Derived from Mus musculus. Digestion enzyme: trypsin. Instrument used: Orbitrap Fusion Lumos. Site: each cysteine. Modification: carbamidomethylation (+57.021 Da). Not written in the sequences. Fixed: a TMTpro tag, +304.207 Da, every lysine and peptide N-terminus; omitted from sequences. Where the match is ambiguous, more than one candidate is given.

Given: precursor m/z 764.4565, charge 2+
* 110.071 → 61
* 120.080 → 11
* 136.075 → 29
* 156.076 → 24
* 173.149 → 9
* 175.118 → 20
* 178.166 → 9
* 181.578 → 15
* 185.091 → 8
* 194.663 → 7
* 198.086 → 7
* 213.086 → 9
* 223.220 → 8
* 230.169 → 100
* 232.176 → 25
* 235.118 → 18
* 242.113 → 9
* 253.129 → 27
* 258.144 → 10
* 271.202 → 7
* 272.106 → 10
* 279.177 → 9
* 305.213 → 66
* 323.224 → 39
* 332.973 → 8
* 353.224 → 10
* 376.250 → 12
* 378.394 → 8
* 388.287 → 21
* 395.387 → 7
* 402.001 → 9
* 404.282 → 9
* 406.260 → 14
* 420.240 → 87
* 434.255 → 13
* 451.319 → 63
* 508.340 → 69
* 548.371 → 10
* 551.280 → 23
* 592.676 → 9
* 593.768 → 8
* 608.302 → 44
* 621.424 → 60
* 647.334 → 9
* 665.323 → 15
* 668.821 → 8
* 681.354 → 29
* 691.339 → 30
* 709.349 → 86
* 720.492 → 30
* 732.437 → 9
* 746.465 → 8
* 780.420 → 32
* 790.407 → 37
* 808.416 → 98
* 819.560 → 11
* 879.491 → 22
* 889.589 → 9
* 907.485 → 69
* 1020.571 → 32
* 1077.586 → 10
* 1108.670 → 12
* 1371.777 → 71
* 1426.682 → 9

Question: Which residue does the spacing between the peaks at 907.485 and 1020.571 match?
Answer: Spacing 113.086 -> leucine or isoleucine (L/I), residue mass 113.084.

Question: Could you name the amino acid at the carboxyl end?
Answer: K = lysine.

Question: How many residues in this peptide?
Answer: 9 residues in total.

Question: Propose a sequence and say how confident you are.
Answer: DMGTVVLGK (99%)

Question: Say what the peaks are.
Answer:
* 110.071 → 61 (?)
* 120.080 → 11 (?)
* 136.075 → 29 (?)
* 156.076 → 24 (?)
* 173.149 → 9 (?)
* 175.118 → 20 (?)
* 178.166 → 9 (?)
* 181.578 → 15 (?)
* 185.091 → 8 (?)
* 194.663 → 7 (?)
* 198.086 → 7 (?)
* 213.086 → 9 (?)
* 223.220 → 8 (?)
* 230.169 → 100 (?)
* 232.176 → 25 (?)
* 235.118 → 18 (?)
* 242.113 → 9 (?)
* 253.129 → 27 (?)
* 258.144 → 10 (int GTV)
* 271.202 → 7 (?)
* 272.106 → 10 (?)
* 279.177 → 9 (?)
* 305.213 → 66 (intact tag)
* 323.224 → 39 (?)
* 332.973 → 8 (?)
* 353.224 → 10 (?)
* 376.250 → 12 (?)
* 378.394 → 8 (?)
* 388.287 → 21 (?)
* 395.387 → 7 (?)
* 402.001 → 9 (?)
* 404.282 → 9 (?)
* 406.260 → 14 (?)
* 420.240 → 87 (b1)
* 434.255 → 13 (?)
* 451.319 → 63 (y1)
* 508.340 → 69 (y2)
* 548.371 → 10 (?)
* 551.280 → 23 (b2)
* 592.676 → 9 (?)
* 593.768 → 8 (?)
* 608.302 → 44 (b3)
* 621.424 → 60 (y3)
* 647.334 → 9 (?)
* 665.323 → 15 (?)
* 668.821 → 8 (?)
* 681.354 → 29 (a4)
* 691.339 → 30 (b4-H2O)
* 709.349 → 86 (b4)
* 720.492 → 30 (y4)
* 732.437 → 9 (?)
* 746.465 → 8 (?)
* 780.420 → 32 (a5)
* 790.407 → 37 (b5-H2O)
* 808.416 → 98 (b5)
* 819.560 → 11 (y5)
* 879.491 → 22 (a6)
* 889.589 → 9 (?)
* 907.485 → 69 (b6)
* 1020.571 → 32 (b7)
* 1077.586 → 10 (b8)
* 1108.670 → 12 (y8)
* 1371.777 → 71 (?)
* 1426.682 → 9 (?)

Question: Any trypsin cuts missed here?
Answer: No, none.